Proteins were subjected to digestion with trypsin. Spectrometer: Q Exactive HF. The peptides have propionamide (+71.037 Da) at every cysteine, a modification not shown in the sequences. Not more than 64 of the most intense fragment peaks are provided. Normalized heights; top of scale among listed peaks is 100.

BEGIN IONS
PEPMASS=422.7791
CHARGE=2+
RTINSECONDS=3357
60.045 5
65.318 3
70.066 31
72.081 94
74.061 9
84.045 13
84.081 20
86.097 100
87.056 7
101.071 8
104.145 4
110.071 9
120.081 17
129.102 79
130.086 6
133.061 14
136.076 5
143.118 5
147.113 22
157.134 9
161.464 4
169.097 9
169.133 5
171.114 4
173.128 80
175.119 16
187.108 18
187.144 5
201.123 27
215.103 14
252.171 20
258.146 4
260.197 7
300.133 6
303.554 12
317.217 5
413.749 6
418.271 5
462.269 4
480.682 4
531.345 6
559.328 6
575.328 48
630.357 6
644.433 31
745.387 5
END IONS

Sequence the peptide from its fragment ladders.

Neutral precursor mass: 843.544 Da, from m/z 422.7791 at charge 2+.

y series (read from the C-terminus; start 19.018, water plus a proton):
y1 147.113: +128.095 = K
y2 260.197: +113.084 = L/I
y3 317.217: +57.020 = G
y4 418.271: +101.054 = T
y5 531.345: +113.074 = L/I
y6 644.433: +113.088 = L/I
Subtracting the last y ion from MH+: 200.12 = maybe L/I + S, or T + V; order not shown

The steps fix {200.12}LLTGLK, where a mass stands for residues that they leave open. Any L could be I.

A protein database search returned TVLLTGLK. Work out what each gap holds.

TV weighs 200.116, for the gap of 200.12.
Total: 843.543 Da calculated, 843.544 Da from the precursor.

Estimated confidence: very strong, 99%
Fragment matches:
ion	m/z
imm(V)	72.081
a1	74.061
imm(K-NH3)	84.081
imm(L/I)	86.097
y1-H2O	129.102
y1-NH3	130.086
int. GL-CO	143.118
y1	147.113
int. GL	171.114
a2	173.128
b2	201.123
y2	260.197
y3	317.217
y4	418.271
y5	531.345
y6	644.433